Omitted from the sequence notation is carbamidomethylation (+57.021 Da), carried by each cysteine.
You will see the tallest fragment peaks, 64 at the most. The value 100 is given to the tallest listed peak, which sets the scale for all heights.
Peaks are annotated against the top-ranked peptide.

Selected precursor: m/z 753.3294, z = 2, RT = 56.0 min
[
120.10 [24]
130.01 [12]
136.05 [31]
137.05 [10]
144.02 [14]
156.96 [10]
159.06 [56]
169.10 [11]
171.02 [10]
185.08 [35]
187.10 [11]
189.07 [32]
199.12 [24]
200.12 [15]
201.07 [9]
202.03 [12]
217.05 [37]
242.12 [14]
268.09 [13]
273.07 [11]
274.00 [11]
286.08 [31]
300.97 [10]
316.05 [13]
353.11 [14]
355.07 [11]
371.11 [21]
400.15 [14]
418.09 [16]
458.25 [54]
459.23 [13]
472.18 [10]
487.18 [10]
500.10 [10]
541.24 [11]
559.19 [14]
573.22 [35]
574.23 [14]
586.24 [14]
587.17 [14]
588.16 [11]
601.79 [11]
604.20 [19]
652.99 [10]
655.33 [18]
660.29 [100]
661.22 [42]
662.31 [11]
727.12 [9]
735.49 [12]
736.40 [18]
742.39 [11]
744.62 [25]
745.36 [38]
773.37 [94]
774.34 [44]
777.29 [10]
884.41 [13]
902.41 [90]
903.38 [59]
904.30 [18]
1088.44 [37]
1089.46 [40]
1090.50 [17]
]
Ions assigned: {"660.29": "y5", "773.37": "y6", "902.41": "y7", "903.38": "y7 iso1", "159.06": "W immonium", "458.25": "y3", "774.34": "y6 iso1", "661.22": "y5 iso1", "217.05": "b2", "1088.44": "y8", "185.08": "y1", "573.22": "y4", "189.07": "a2", "286.08": "b3-H2O", "199.12": "b2-H2O", "371.11": "y2", "604.20": "b5", "418.09": "b4", "400.15": "b4-H2O", "586.24": "b5-H2O", "353.11": "y2-H2O", "574.23": "y4 iso1", "459.23": "y3 iso1", "884.41": "y7-H2O", "601.79": "y9 2+"}
Assignment: DTSNWELSDSWR(+10.01) - 0.99
Modifications: a heavy SILAC label on R12
Molecular formula: C58[13C]6H90N14[15N]4O24
Theoretical neutral mass: 1504.6458 Da
Error: -1.0 ppm
Backbone bonds with an ion: 10 of 11
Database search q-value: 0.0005
Protein match: Nucleoporin SEH1 (SEH1, P53011)
Protein positions: 41-52
Protein's organism: Saccharomyces cerevisiae

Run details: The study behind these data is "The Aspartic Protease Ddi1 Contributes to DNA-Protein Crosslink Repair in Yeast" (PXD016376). Organism(s): Saccharomyces cerevisiae. The protein sample was treated with trypsin for digestion. Fragment spectra were generated by HCD and measured on Orbitrap Fusion. MS2 resolution: low (0.5 m/z tolerance).